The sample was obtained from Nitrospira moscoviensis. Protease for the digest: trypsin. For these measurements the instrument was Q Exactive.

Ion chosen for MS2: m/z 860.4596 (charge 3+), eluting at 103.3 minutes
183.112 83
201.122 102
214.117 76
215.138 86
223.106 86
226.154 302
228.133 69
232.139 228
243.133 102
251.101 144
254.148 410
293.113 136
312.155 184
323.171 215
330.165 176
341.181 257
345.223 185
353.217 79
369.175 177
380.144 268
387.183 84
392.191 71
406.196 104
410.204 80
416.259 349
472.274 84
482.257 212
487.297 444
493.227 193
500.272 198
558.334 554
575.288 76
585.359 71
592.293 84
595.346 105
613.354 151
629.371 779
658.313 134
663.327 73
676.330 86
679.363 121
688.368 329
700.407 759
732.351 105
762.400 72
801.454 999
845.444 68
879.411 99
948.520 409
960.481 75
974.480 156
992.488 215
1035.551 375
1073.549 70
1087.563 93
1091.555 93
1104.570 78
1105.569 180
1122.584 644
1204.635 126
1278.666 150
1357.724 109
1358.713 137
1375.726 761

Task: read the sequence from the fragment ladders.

In neutral form, the 3+ precursor at m/z 860.4596 has a mass of 2578.357 Da.

Reading the y ions from the C-terminus, with water plus a proton (19.018) as the start:
y2 232.139: +213.121 = a mass that would fit G + R, or N + V
y3 345.223: +113.084 = L/I
y4 416.259: +71.036 = A
y5 487.297: +71.038 = A
y6 558.334: +71.037 = A
y7 629.371: +71.037 = A
y8 700.407: +71.036 = A
y9 801.454: +101.047 = T
y10 948.520: +147.066 = F
y11 1035.551: +87.031 = S
y12 1122.584: +87.033 = S
y(n) 1278.666: +156.082 = a mass that would fit R, or G + V
y(n) 1375.726: +97.060 = P
Last y ion to whole peptide (MH+): 1203.64 = a stretch of undetermined residues

b series, N-terminal end first, starting from the mass of a proton (1.007):
b2 201.122: +200.115 = a mass that would fit L/I + S, or T + V
b3 330.165: +129.043 = E
b5 500.272: +170.107 = a mass that would fit A + V, or G + L/I
b6 613.354: +113.082 = L/I
b(n) 992.488: +379.134 = a stretch of undetermined residues
b(n) 1105.569: +113.081 = L/I
b(n) 1204.635: +99.066 = V
b(n) 1358.713: +154.078 = a mass that would fit G + P

Given the precursor mass, the b ion at 1358.713 and the y ion at 1278.666 break bonds that are 57.01 apart: G
Given the precursor mass, the b ion at 1358.713 and the y ion at 1122.584 break bonds that are 99.07 apart: V

Reading, N- to C-terminus: (200.115 Da)E(170.107 Da)L(379.134 Da)LVPGVSSFTAAAAAL(213.121 Da) (unresolved stretches are given as masses). Any L could be I.

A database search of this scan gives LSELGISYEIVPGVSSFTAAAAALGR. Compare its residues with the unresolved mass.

200.115: LS, 200.116 by calculation
170.107: LG, 170.106 by calculation
379.134: SYE, 379.138 by calculation
213.121: GR, 213.123 by calculation
Peptide mass: 2578.364 Da (calculated).

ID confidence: 99%
Fragment annotation: y9 = 801.454, y7 = 629.371, y15 = 1375.726, y8 = 700.407, y12 = 1122.584, y6 = 558.334, y5 = 487.297, int(VPG) = 254.148, y10 = 948.520, y11 = 1035.551, y4 = 416.259, y15(2+) = 688.368, int(SYE) = 380.144, int(PGVS) = 341.181, y2 = 232.139, b9 = 992.488, b5-18 = 482.257, b5 = 500.272, int(ISYE) = 493.227, y3 = 345.223, b3-18 = 312.155, b10 = 1105.569, b3 = 330.165, b9-18 = 974.480, b6 = 613.354, y14 = 1278.666, int(SY) = 251.101, b13 = 1358.713, int(YE) = 293.113, b11 = 1204.635, y15-18(2+) = 679.363, y15-18 = 1357.724, b6-18 = 595.346, int(YEI) = 406.196, int(EL) = 243.133, b2 = 201.122, b10-18 = 1087.563, int(EL-28) = 215.138, int(SY-28) = 223.106, int(SELG) = 387.183, a5 = 472.274, b2-18 = 183.112, int(VPGV) = 353.217, y12-18 = 1104.570, int(AAA) = 214.117, a6 = 585.359, b8-18 = 845.444